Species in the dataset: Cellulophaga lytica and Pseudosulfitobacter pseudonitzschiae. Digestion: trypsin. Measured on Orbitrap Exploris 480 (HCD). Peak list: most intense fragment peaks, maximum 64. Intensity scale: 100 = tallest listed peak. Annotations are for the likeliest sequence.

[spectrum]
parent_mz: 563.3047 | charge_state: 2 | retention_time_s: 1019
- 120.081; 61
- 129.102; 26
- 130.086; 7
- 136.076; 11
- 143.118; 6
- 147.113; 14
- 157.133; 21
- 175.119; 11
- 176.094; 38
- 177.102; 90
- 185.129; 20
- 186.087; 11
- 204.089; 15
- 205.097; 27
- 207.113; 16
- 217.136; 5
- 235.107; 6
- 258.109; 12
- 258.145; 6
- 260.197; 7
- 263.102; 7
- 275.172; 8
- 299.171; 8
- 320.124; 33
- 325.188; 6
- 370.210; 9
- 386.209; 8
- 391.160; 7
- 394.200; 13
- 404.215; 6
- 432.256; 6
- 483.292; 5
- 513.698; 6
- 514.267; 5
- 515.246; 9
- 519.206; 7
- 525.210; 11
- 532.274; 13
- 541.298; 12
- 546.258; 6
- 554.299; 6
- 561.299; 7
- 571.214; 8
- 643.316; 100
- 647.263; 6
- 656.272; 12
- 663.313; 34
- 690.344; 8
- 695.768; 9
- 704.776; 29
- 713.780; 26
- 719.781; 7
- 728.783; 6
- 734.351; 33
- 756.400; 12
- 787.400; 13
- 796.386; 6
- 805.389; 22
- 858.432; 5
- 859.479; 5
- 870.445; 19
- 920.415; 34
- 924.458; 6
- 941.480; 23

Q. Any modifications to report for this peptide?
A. No modifications to list.

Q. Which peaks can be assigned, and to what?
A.
175.119  y1
546.258  y4
643.316  y5
756.400  y6
870.445  y7
941.480  y8
185.129  b2
370.210  b4
483.292  b5
924.458  y8-NH3
157.133  a2
554.299  p-H2O²⁺
299.171  LAN internal
325.188  NLP internal

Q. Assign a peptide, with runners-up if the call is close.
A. ALANLPENQR - very strong
Probably co-isolated: GFDAAMQEQK, 2+, precursor 562.76. Ions: y1 147.113, b2 205.097, y2 275.172, b3 320.124, b4 391.160, y3 404.215, y4 532.274, y5 663.313, y6 734.351, y7 805.389, y8 920.415